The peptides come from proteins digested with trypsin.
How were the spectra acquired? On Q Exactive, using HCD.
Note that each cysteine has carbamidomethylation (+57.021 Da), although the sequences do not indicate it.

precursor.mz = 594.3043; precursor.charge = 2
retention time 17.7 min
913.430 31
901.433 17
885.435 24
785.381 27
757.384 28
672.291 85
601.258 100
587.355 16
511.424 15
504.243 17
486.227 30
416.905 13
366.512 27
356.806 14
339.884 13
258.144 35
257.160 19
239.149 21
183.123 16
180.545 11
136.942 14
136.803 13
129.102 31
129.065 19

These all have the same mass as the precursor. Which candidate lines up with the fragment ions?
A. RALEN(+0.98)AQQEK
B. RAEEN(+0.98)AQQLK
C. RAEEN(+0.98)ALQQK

Answer: C

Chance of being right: 99%
Identified fragments: 601.258 (b(5)), 672.291 (b(6)), 258.144 (y(2)-NH3), 913.430 (b(8)), 129.102 (y(1)-H2O), 486.227 (b(4)), 757.384 (a(7)), 785.381 (b(7)), 885.435 (a(8)), 257.160 (y(2)-H2O), 587.355 (y(5))